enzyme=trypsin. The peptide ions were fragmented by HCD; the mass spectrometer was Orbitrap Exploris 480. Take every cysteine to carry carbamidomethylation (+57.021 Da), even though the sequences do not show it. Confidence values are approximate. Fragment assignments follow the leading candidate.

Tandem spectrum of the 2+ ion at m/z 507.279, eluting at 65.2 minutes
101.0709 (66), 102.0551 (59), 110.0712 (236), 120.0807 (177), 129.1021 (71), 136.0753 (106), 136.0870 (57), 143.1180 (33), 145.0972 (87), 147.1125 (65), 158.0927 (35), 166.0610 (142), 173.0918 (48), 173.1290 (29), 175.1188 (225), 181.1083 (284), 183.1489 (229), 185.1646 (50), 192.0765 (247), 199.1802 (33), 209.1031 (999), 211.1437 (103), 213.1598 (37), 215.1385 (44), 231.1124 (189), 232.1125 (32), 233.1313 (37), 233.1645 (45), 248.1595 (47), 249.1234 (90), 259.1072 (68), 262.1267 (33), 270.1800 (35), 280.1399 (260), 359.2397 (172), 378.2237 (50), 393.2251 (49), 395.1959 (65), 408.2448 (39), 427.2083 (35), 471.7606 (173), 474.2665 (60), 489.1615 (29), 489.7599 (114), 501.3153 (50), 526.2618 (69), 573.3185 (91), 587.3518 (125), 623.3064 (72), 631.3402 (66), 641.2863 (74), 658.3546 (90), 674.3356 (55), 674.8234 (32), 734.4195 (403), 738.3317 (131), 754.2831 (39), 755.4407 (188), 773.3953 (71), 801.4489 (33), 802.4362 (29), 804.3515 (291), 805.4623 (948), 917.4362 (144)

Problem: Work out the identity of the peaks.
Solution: 175.1188 [y1 +R], 359.2397 [y3 +AL], 474.2665 [y4 +D], 587.3518 [y5 +L], 734.4195 [y6 +F], 805.4623 [y7 +A], 471.7606 [y8^2 +H], 209.1031 [b2 +AH], 280.1399 [b3 +A], 427.2083 [b4 +F], 158.0927 [y1-NH3], 262.1267 [b3-H2O], 181.1083 [a2], 110.0712 [immonium H], 120.0807 [immonium F]

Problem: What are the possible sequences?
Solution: AHAFLDALR, 0.99